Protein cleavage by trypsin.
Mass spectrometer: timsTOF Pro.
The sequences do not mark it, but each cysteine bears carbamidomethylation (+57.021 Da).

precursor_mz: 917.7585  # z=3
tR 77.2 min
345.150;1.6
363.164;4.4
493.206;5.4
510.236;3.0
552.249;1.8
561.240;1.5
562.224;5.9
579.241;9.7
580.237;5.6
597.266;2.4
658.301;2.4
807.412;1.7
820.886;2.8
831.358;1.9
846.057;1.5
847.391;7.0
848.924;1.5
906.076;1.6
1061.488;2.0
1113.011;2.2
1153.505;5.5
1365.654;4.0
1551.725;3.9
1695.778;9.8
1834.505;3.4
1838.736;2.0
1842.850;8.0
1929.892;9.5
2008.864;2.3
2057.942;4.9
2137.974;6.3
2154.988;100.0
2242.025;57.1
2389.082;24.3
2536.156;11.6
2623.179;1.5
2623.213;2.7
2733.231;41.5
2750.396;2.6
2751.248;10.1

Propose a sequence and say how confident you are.
QSFFSPQSFGSGELVCGERPMFEK (firm, 99%)

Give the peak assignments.
807.412: y6 | 1153.505: y9 | 1365.654: y11 | 1551.725: y13 | 1695.778: y15 | 1842.850: y16 | 1929.892: y17 | 2057.942: y18 | 2154.988: y19 | 2242.025: y20 | 2389.082: y21 | 2536.156: y22 | 846.057: y22+++ | 2623.179: y23 | 363.164: b3 | 510.236: b4 | 597.266: b5 | 2137.974: y19-NH3 | 1113.011: y20-NH3++ | 345.150: b3-H2O | 493.206: b4-NH3 | 580.237: b5-NH3 | 2751.248: precursor